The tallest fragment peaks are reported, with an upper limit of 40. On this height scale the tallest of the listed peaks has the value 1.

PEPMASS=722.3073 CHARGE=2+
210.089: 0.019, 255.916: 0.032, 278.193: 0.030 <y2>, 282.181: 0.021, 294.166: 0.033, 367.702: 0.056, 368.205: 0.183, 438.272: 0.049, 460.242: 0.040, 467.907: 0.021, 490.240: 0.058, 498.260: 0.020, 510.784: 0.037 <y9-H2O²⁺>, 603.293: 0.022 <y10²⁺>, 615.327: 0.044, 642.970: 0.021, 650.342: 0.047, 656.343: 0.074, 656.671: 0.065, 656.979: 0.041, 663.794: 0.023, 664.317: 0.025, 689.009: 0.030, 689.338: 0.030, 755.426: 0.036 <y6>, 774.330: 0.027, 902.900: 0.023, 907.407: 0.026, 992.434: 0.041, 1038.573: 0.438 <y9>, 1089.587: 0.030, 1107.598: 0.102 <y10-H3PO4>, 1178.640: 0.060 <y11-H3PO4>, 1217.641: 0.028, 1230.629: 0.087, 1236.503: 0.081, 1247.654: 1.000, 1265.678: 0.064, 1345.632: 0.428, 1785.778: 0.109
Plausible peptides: {"S[Phospho]AS[Phospho]PSVGEER[Label:13C(6)]PR[Label:13C(6)]": "75%", "S[Phospho]ASPS[Phospho]VGEER[Label:13C(6)]PR[Label:13C(6)]": "5%"}
Protein: PHD and RING finger domain-containing protein 1 (PHRF1, Q9P1Y6)
Residues: 1032-1043
Species: Homo sapiens
Measured neutral mass: 1442.600 Da

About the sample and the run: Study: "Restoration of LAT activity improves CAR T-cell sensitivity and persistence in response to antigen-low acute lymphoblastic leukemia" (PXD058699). Sample from Homo sapiens. The study asks why CD22BBz CAR T-cells respond poorly to antigen-low leukemia, using SILAC phosphoproteomics. CD22BBz CAR Jurkat cells were co-incubated for 15 minutes with NALM6 cells expressing wild-type or low CD22. Heavy and light CAR-Jurkat cells were mixed per replicate, with label-flip in two of four replicates. Digestion was done with trypsin. Run on Q Exactive HF-X. Multiply charged fragments may be listed at their singly charged m/z, since the data were charge-deconvoluted.